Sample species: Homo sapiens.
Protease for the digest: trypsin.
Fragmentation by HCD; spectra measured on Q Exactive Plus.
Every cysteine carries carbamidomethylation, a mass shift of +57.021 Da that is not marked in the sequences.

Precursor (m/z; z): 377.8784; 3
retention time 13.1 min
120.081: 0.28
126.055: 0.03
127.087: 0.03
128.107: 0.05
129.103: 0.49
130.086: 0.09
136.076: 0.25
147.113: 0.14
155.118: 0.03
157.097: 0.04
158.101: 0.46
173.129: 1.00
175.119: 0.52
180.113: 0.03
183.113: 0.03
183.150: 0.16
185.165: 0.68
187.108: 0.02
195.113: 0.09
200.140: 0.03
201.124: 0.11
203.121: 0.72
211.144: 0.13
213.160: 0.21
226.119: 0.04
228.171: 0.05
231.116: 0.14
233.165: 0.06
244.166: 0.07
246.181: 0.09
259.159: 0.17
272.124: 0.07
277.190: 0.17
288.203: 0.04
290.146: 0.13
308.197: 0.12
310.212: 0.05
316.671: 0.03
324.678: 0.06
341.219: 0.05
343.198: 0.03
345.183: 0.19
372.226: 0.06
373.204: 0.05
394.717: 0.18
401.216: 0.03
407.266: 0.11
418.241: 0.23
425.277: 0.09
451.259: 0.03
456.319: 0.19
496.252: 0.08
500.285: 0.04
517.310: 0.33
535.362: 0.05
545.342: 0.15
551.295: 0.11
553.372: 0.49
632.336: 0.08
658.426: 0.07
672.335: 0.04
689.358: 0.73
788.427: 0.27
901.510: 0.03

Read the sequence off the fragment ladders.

Precursor: m/z 377.8784; charge: 3+; neutral mass: 1130.613 Da.

Start at 19.018 (water plus a proton) and follow the y series from the C-terminus:
y1 175.119: +156.101 = R
y2 290.146: +115.027 = D
y3 418.241: +128.095 = K
y4 517.310: +99.069 = V
y5 632.336: +115.026 = D
y6 689.358: +57.022 = G
y7 788.427: +99.069 = V
y8 901.510: +113.083 = L/I
Beyond the last y ion, up to the whole peptide (MH+): 230.11 = possibly M + V (order not shown)

With a proton (1.007) as the starting point, the b ladder from the N-terminus reads:
b2 231.116: +230.109 = possibly E + T, or M + V (order not shown)
b? 500.285: +269.169 = possibly L/I + R (order not shown)

Result: <gap 230.109>LVGDVKDR, incomplete where a mass is shown. Any L could be I.

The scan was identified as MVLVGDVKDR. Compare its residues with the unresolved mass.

- MV: calculated 230.109, observed 230.109
The peptide's calculated mass is 1130.612 Da.

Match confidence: 99%
Identified fragments:
ion	m/z
y1	175.12
a2	203.12
b2	231.12
y4^2	259.16
int. VGD	272.12
y2	290.15
y5^2	316.67
int. DVK	343.20
y6^2	345.18
y7^2	394.72
y3-NH3	401.22
y3	418.24
y8^2	451.26
b5	500.29
y4	517.31
y5	632.34
y6-NH3	672.34
y6	689.36
y7	788.43
y8	901.51